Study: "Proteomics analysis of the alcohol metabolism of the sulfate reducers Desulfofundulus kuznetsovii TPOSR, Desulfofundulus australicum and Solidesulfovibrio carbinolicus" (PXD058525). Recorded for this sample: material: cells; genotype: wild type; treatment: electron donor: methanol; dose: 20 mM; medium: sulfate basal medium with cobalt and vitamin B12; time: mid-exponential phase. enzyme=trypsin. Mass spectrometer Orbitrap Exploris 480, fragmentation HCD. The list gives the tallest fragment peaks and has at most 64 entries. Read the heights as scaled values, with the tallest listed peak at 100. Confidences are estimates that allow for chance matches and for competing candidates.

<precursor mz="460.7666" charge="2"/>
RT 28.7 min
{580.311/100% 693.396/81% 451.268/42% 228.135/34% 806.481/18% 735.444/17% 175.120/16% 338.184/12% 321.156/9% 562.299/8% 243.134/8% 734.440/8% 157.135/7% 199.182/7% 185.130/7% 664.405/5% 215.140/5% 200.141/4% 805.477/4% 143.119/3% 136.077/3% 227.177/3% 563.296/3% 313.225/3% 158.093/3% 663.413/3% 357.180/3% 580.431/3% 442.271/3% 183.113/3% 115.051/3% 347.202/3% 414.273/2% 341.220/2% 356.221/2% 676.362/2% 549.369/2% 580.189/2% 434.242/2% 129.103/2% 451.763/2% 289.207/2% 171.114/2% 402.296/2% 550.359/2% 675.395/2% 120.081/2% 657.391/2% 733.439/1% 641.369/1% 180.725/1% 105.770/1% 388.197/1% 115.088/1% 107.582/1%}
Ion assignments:
175.120  y(1)
338.184  y(2)
451.268  y(3)
580.311  y(4)
693.396  y(5)
347.202  y(5)^2
806.481  y(6)
115.051  b(2)
228.135  b(3)
341.220  b(4)
158.093  y(1)-NH3
321.156  y(2)-NH3
434.242  y(3)-NH3
562.299  y(4)-H2O
200.141  a(3)
313.225  a(4)
451.763  precursor-H2O^2
143.119  int. GL-CO
171.114  int. GL
199.182  int. LL-CO
215.140  int. LE-CO
227.177  int. LL
243.134  int. LE
356.221  int. LLE
136.077  imm(Y)
Possible identities:
  GGLLEIYR [very high, 99%]
PTMs: none | Molecular formula: C42H69N11O12 | Theoretical neutral mass: 919.5127 Da | Intensity explained: 80% | Bond coverage: 6 of 7 | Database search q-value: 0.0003 | Precursor neutral mass: 919.519 Da | Stretches of unproven order: none